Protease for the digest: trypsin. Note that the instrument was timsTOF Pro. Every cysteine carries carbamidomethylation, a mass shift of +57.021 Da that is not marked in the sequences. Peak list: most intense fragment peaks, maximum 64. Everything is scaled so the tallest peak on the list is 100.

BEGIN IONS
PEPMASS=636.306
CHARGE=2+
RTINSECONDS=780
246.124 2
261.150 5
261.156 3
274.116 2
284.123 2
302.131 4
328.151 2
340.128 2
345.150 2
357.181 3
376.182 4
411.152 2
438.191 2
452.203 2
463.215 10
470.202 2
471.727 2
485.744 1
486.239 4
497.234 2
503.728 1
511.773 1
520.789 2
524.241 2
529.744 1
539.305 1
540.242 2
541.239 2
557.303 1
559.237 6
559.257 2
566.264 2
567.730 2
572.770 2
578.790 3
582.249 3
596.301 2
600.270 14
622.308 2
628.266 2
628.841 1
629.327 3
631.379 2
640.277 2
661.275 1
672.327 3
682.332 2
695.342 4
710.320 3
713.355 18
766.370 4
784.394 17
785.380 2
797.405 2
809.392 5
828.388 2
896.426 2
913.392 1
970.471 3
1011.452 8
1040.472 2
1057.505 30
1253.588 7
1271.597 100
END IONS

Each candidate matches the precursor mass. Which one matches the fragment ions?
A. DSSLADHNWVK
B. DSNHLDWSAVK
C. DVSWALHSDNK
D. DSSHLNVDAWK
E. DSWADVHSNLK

DVSWALHSDNK, option C.

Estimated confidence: 99%
Peak identities:
- 246.124: internal-SW-CO
- 261.156: y2
- 274.116: internal-SW
- 284.123: b3-H2O
- 302.131: b3
- 357.181: y6²⁺
- 376.182: y3
- 463.215: y4
- 470.202: b4-H2O
- 485.744: y8²⁺
- 541.239: b5-H2O
- 559.257: b5
- 578.790: y10²⁺
- 600.270: y5
- 672.327: b6
- 695.342: y6-H2O
- 713.355: y6
- 784.394: y7
- 809.392: b7
- 896.426: b8
- 970.471: y8
- 1011.452: b9
- 1040.472: y9-NH3
- 1057.505: y9
- 1271.597: p